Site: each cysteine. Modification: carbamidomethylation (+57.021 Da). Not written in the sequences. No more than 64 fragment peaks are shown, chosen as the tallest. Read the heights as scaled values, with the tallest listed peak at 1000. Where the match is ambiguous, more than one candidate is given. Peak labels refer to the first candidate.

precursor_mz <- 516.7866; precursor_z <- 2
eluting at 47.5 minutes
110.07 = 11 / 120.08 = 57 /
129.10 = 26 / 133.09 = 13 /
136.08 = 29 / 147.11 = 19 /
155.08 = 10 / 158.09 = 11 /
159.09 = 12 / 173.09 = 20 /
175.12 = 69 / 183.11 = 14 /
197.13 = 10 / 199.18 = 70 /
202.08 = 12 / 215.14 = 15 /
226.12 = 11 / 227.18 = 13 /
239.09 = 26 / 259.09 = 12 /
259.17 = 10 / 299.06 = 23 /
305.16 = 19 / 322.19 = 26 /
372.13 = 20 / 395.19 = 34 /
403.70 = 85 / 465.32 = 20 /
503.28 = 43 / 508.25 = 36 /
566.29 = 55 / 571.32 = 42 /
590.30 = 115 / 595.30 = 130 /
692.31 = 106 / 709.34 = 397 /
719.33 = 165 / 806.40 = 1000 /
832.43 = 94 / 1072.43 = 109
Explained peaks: 175.12 y1, 322.19 y2, 595.30 y4, 709.34 y5, 806.40 y6, 403.70 y6^2, 227.18 b2, 158.09 y1-NH3, 305.16 y2-NH3, 692.31 y5-NH3, 395.19 y6-NH3^2, 199.18 a2, 372.13 int. PNC, 120.08 Imm-F
Likeliest peptide: LLPNCLFR, secure
Precursor error: +0.0 ppm
Matched intensity: 68%
Bond coverage: 5 of 7
Order taken from the database: C5-L6

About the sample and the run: The biological source of the sample is Chlamydomonas reinhardtii. Experimental condition: material: cells, membrane-enriched pellet; treatment: UV-B; time: 16 h; medium: High Salt Medium. The proteins underwent trypsin digestion. Instrument used: Q Exactive HF.